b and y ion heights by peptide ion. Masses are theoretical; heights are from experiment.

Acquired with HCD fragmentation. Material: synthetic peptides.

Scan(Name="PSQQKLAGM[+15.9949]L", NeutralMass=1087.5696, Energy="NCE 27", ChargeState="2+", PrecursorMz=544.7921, mz=[132.102, 185.092, 279.137, 313.151, 336.159, 377.216, 405.727, 407.196, 441.209, 452.750, 479.245, 496.266, 520.280, 569.304, 648.375, 682.388, 753.425, 776.433, 810.447, 904.492, 957.482, 991.524], y=[88, 648, 315, 263, 543, 18, 35, 403, 491, 245, 824, 193, 280, 368, 438, 526, 631, 508, 228, 526, 70, 999], assignment=["y1", "b2", "y2", "b3", "y3", "b7++", "b8++", "y4", "b4", "y8++", "b9++", "y9++", "y5", "b5", "y6", "b6", "b7", "y7", "b8", "y8", "b9", "y9"])

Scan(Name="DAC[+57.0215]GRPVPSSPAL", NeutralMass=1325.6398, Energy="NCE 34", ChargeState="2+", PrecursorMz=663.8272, mz=[132.102, 187.071, 203.139, 300.192, 347.102, 378.677, 387.224, 427.203, 470.719, 514.235, 560.225, 562.761, 571.309, 598.280, 657.277, 756.346, 853.398, 940.431, 980.552, 1027.463, 1140.583, 1195.552], y=[50, 50, 110, 999, 50, 30, 120, 50, 10, 40, 170, 30, 170, 20, 30, 549, 20, 110, 60, 559, 20, 40], assignment=["y1", "b2", "y2", "y3", "b3", "b7++", "y4", "b8++", "b9++", "b10++", "b5", "b11++", "y6", "b12++", "b6", "b7", "b8", "b9", "y10", "b10", "y11", "b12"])

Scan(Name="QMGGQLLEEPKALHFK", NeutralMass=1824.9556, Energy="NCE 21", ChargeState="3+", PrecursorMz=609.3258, mz=[260.106, 374.149, 420.758, 485.279, 549.801, 606.343, 662.885, 726.914, 755.425, 783.936, 849.456], y=[105, 53, 53, 105, 368, 894, 683, 158, 105, 999, 105], assignment=["b2", "b4", "y7++", "y8++", "y9++", "y10++", "y11++", "y12++", "y13++", "y14++", "y15++"])

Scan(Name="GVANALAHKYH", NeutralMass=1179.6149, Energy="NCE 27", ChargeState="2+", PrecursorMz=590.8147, mz=[156.077, 157.097, 228.134, 319.140, 328.169, 342.177, 384.711, 413.214, 420.230, 447.235, 477.251, 512.770, 513.280, 526.298, 562.304, 584.294, 597.336, 655.331, 734.394, 768.415, 839.452, 862.489, 953.495, 1024.532, 1025.553], y=[889, 340, 170, 310, 10, 100, 40, 180, 80, 240, 410, 999, 420, 60, 80, 390, 40, 480, 110, 330, 180, 130, 160, 160, 310], assignment=["y1", "b2", "b3", "y2", "y5++", "b4", "y6++", "b5", "y7++", "y3", "y8++", "y9++", "b10++", "b6", "y10++", "y4", "b7", "y5", "b8", "y6", "y7", "b9", "y8", "y9", "b10"])

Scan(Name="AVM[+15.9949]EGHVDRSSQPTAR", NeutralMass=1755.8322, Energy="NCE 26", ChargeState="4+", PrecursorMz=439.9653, mz=[171.113, 222.632, 318.148, 347.204, 418.550, 437.557, 444.257, 451.744, 480.571, 509.257, 529.583, 558.791, 562.606, 627.321, 655.832, 720.353, 793.871], y=[70, 20, 10, 10, 20, 50, 60, 20, 60, 40, 999, 90, 170, 40, 100, 50, 10], assignment=["b2", "y4++", "b3", "y3", "y11+++", "y12+++", "y4", "y8++", "y13+++", "y9++", "y14+++", "y10++", "y15+++", "y11++", "y12++", "y13++", "y14++"])

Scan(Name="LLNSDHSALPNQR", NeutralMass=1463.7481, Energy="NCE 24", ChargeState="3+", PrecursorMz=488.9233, mz=[227.175, 257.640, 417.220, 419.706, 461.746, 476.248, 514.273, 519.260, 562.776, 619.797, 627.357, 676.339, 698.394, 785.426, 838.405, 951.489], y=[140, 90, 10, 20, 30, 20, 210, 20, 70, 999, 20, 260, 20, 20, 50, 20], assignment=["b2", "y4++", "y3", "b8++", "y8++", "b9++", "y4", "y9++", "y10++", "y11++", "y5", "y12++", "y6", "y7", "b8", "b9"])

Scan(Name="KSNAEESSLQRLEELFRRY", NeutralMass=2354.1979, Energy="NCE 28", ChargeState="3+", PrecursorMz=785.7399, mz=[182.081, 216.134, 338.182, 377.722, 401.214, 442.243, 530.257, 563.306, 615.807, 641.352, 659.299, 705.386, 736.871, 801.392, 805.444, 848.960, 913.481, 946.448, 978.003, 1009.519, 1013.521, 1070.543, 1114.059], y=[636, 182, 182, 272, 91, 363, 182, 182, 91, 182, 182, 182, 182, 91, 182, 454, 454, 182, 182, 91, 363, 363, 999], assignment=["y1", "b2", "y2", "y5++", "b4", "y6++", "b5", "y8++", "b11++", "y4", "b6", "y10++", "b13++", "b14++", "y12++", "y13++", "y14++", "b9", "y15++", "b17++", "y16++", "y17++", "y18++"])

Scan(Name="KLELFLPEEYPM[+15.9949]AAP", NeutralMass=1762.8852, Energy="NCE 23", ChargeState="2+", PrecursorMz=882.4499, mz=[116.071, 187.108, 258.145, 405.180, 484.313, 502.233, 631.381, 665.296, 680.363, 744.465, 753.881, 789.400, 824.918, 970.561, 1020.434, 1099.603, 1133.518, 1262.667], y=[190, 160, 40, 20, 60, 250, 240, 40, 80, 809, 280, 689, 999, 40, 300, 100, 70, 470], assignment=["y1", "y2", "y3", "y4", "b4", "y5", "b5", "y6", "b11++", "b6", "b12++", "b13++", "b14++", "b8", "y9", "b9", "y10", "b10"])

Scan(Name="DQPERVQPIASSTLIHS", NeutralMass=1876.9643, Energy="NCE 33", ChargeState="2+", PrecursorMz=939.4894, mz=[243.109, 244.093, 356.193, 469.277, 475.738, 532.280, 567.799, 570.325, 611.315, 626.289, 657.357, 725.358, 744.389, 761.897, 815.426, 817.947, 818.439, 853.416, 881.976, 886.968, 1025.563, 1063.553, 1134.590, 1221.622, 1308.654, 1409.702, 1522.786, 1635.870], y=[999, 110, 170, 40, 50, 90, 200, 20, 130, 30, 10, 50, 40, 20, 30, 60, 30, 270, 120, 80, 40, 90, 70, 40, 20, 40, 40, 20], assignment=["y2", "b2", "y3", "y4", "b8++", "b9++", "b10++", "y5", "b11++", "b5", "y6", "b6", "y7", "b14++", "y8", "y15++", "b15++", "b7", "y16++", "b16++", "y10", "b9", "b10", "b11", "b12", "b13", "b14", "b15"])

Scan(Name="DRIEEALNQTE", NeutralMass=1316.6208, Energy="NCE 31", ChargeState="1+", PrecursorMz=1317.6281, mz=[272.135, 514.262, 643.305, 675.331, 714.342, 941.469, 1170.575, 1202.601], y=[80, 230, 250, 50, 60, 120, 120, 999], assignment=["b2", "b4", "b5", "y6", "b6", "b8", "b10", "y10"])

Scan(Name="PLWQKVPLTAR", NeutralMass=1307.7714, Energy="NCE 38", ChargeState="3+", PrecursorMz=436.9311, mz=[175.119, 211.144, 246.156, 279.174, 347.204, 397.223, 460.288, 525.282, 557.341, 653.377, 656.409, 784.504, 912.562], y=[180, 280, 40, 110, 220, 110, 210, 90, 999, 30, 120, 100, 40], assignment=["y1", "b2", "y2", "y5++", "y3", "b3", "y4", "b4", "y5", "b5", "y6", "y7", "y8"])